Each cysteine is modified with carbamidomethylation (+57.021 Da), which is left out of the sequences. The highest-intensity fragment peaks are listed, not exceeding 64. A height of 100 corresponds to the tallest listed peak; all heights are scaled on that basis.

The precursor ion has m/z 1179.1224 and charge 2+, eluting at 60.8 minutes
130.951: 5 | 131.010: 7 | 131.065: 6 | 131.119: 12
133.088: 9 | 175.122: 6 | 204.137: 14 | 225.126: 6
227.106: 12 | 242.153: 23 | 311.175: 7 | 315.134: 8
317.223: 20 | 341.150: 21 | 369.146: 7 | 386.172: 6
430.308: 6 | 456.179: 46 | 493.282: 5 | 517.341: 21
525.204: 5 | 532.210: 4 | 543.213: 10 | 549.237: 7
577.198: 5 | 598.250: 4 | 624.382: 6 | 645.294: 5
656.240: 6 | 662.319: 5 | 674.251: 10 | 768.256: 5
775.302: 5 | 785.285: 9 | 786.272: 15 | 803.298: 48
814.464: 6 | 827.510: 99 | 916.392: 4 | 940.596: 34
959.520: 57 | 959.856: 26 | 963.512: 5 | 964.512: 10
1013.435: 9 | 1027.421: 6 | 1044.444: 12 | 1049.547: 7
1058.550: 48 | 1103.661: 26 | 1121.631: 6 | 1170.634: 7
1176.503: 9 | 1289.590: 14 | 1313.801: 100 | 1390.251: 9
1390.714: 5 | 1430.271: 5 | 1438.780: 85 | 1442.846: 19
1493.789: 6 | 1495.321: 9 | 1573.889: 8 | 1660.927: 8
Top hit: LQPENDSMEPIYLPNVSILGK
Reliability: near certain
Theoretical neutral mass: 2356.1984 Da; Share of listed intensity explained: 55%; Bond coverage: 12 of 20; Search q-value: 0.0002; From protein: LexA repressor (lexA, A0A1D2L8G1); Protein positions: 173-193
Explained peaks:
204.137  y2
317.223  y3
430.308  y4
517.341  y5
827.510  y8
940.596  y9
1103.661  y10
1313.801  y12
1442.846  y13
1573.889  y14
1660.927  y15
1058.550  y19++
242.153  b2
1044.444  b9
1049.547  y19-H2O++
225.126  b2-NH3
1027.421  b9-NH3
227.106  internal-PE
311.175  internal-PNV
341.150  internal-PEN
456.179  internal-PEND
543.213  internal-PENDS
624.382  internal-PNVSIL
674.251  internal-PENDSM
Another precursor seems to contribute: ANEAYLPPYGTGGSLYLRPFIIGTGDNIGVNAAR/3 at m/z 1179.96, with y1 175.122, b3 315.134, b4 386.172, b5 549.237, b6 662.319, y8 814.464

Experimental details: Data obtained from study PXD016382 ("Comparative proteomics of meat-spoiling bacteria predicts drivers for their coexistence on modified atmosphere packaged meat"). Conditions of this sample: material: bacterial cells; medium: meat simulation medium; time: exponential growth phase. Proteins were digested with trypsin. Instrument: Q Exactive HF-X, HCD.